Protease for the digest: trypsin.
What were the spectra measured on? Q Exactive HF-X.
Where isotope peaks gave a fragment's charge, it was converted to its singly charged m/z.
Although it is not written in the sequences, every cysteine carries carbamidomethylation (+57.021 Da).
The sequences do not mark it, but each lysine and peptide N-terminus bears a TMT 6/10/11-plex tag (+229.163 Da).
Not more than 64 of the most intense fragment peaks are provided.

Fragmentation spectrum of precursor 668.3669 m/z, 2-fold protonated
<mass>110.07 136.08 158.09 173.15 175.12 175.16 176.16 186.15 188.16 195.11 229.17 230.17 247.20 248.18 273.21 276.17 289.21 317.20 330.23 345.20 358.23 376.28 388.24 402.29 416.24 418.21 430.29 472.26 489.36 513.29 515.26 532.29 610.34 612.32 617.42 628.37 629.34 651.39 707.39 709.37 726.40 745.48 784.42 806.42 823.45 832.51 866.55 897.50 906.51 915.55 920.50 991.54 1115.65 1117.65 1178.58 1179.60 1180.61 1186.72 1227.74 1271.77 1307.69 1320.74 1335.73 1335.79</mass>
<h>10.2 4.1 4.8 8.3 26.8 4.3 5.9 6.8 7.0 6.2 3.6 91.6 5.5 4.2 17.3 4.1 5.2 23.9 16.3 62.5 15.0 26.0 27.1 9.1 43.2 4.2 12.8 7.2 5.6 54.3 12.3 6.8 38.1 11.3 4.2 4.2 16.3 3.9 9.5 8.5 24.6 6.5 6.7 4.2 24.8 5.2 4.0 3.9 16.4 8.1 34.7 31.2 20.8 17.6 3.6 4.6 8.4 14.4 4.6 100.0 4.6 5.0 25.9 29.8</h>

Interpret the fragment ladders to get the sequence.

Precursor: m/z 668.3669; charge: 2+; neutral mass: 1334.719 Da.

From the C-terminus, the y series, with water plus one proton (19.018) as its origin:
y1 175.12: +156.10 = R
y ion 532.29: +357.17 = a gap, not read here
y ion 629.34: +97.05 = P
y ion 726.40: +97.06 = P
y ion 823.45: +97.05 = P
y ion 920.50: +97.05 = P
y ion 991.54: +71.04 = A
Spacing between the final y ion and MH+: 344.19 = D with the terminal +229.16

With a proton (1.007) as the starting point, the b ladder from the N-terminus reads:
b1 345.20: +344.19 = D with the terminal +229.16
b2 416.24: +71.04 = A
b3 513.29: +97.05 = P
b4 610.34: +97.05 = P
b5 707.39: +97.05 = P

That gives DAPPPP(357.17 Da)R; these steps do not settle the rest.

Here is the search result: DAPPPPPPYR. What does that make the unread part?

357.17 Da is PPY, whose residues add up to 357.169.
Whole peptide: calculated 1334.719 Da, measured 1334.719.

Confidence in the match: 99%
Ion assignments:
136.08,imm Y
158.09,y1-NH3
175.12,y1
195.11,int. PP
230.17,tag ion
317.20,a1
345.20,b1
388.24,a2
416.24,b2
418.21,y3-NH3
513.29,b3
515.26,y4-NH3
532.29,y4
610.34,b4
612.32,y5-NH3
629.34,y5
707.39,b5
709.37,y6-NH3
726.40,y6
806.42,y7-NH3
823.45,y7
920.50,y8
991.54,y9
1335.73,prec